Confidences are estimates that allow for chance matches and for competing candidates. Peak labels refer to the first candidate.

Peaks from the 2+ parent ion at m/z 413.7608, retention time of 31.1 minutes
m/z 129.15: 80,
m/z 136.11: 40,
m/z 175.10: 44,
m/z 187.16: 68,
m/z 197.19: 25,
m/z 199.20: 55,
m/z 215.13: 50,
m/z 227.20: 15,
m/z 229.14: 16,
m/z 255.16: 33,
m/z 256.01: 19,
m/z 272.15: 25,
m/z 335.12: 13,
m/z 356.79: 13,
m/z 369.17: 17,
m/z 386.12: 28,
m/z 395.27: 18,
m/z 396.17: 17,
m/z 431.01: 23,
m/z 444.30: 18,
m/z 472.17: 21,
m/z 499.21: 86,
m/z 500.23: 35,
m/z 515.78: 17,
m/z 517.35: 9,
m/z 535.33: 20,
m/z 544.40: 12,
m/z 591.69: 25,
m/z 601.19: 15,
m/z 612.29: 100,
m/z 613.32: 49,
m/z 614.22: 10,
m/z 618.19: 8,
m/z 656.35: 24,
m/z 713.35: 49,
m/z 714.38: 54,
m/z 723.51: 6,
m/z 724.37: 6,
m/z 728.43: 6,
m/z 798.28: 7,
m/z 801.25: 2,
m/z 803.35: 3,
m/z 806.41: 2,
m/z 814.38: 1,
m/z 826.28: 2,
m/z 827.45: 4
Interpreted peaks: 175.10 y1 +R, 272.15 y2 +P, 386.12 y3 +N, 499.21 y4 +L, 612.29 y5 +I, 713.35 y6 +T, 215.13 b2 +LT, 369.17 y3-NH3, 197.19 b2-H2O, 187.16 a2, 500.23 y4 isotope, 613.32 y5 isotope
Best match: LTILNPR, probability 98%
Calculated monoisotopic mass: 825.5072 Da; Precursor error: -0.2 ppm; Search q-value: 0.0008; Measured neutral mass: 825.507 Da; Residues whose order the peaks leave open: none

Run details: In terms of species, the sample is from Xenopus laevis. Sample details: material: egg extract; extract: biotinylated H3.3 N-terminal tail peptide pull-down, streptavidin beads. Digest: trypsin. Which instrument and fragmentation? Orbitrap Fusion and HCD. Expect fragment mass errors of up to 0.5 m/z.